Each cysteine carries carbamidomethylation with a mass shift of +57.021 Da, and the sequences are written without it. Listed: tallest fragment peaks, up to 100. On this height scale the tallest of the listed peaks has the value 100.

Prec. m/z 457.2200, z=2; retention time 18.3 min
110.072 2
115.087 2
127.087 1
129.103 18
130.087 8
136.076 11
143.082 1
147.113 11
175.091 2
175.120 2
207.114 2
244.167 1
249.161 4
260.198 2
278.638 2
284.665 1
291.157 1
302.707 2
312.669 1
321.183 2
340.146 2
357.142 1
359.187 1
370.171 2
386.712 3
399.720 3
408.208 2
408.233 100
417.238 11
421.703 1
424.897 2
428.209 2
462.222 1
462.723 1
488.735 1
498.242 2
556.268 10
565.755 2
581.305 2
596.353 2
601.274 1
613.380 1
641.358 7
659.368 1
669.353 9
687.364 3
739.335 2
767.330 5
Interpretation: AMRS(+79.97)QLK, confident
Mods: phosphorylation on S4
Molecular formula: C34H65N12O13PS
Monoisotopic mass: 912.4252 Da
Error: +0.2 ppm
Bond coverage: 4 of 6
Taxon: Homo sapiens
Measured neutral mass: 912.425 Da
Fragment matches:
129.103 → y1-H2O
130.087 → y1-NH3
147.113 → y1
175.091 → a2
260.198 → y2
278.638 → b5-H3PO4²⁺
359.187 → b3
408.233 → precursor-H3PO4²⁺
421.703 → y6²⁺
428.209 → b4-H3PO4
556.268 → b5-H3PO4
613.380 → y5-H3PO4
669.353 → b6-H3PO4
739.335 → a6
767.330 → b6

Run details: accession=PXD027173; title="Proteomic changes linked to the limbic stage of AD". Source species: Homo sapiens. Sample details: material: brain tissue, perirhinal cortex; clinical group: Alzheimer's disease (Braak stage III-IV); extract: Fe(III)-IMAC phosphopeptide enrichment. Proteins were digested with trypsin. Fragment spectra were generated by HCD and measured on Q Exactive HF.